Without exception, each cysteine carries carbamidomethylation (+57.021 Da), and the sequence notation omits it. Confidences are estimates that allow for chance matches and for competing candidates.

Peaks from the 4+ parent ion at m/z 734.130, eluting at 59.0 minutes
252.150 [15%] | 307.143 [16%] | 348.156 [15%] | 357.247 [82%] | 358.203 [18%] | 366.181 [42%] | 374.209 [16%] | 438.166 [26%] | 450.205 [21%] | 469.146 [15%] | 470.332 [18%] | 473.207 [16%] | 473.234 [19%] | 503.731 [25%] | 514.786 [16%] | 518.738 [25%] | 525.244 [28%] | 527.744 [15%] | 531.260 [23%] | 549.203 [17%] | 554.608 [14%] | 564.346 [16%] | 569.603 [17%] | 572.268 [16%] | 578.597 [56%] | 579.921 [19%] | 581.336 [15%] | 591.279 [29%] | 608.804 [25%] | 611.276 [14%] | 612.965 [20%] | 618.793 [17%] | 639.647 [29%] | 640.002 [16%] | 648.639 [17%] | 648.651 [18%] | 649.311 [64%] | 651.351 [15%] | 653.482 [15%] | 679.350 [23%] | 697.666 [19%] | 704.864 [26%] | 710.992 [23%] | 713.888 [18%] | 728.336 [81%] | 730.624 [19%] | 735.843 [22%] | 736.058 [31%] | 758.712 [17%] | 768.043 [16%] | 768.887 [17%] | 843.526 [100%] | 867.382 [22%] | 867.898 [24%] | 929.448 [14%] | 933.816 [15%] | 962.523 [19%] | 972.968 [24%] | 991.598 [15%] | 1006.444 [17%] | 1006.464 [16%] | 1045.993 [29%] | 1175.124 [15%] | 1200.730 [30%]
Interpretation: HLDPQHPQTIEQGHDPLFPIYLPLK, 90%
Mods: none
Formula: C137H205N35O37
Theoretical neutral mass: 2932.5236 Da
Cleavages seen: 9 of 24
Observed mass: 2932.491 Da
Order not fixed by the main ion series: H1-D3, P4-Q5, P7-T9, I10-D15, P16-L17, P19-Y21, P23-K25
Peak assignments: y3 = 357.247; y4 = 470.332; y7 = 843.526; y10 = 1200.730; y19³⁺ = 736.058; b3 = 366.181; b5 = 591.279; b6 = 728.336; b9²⁺ = 527.744; b15²⁺ = 867.382; b15³⁺ = 578.597; b17³⁺ = 648.651; b18²⁺ = 1045.993; b18³⁺ = 697.666; b3-H2O = 348.156; b9-H2O²⁺ = 518.738; internal-QGHD = 438.166; internal-DPLF = 473.234

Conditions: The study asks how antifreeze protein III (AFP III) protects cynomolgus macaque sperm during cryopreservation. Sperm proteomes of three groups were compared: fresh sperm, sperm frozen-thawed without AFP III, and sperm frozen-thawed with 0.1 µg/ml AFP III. Enzymatic digestion was performed using trypsin. MS/MS acquired on timsTOF Pro.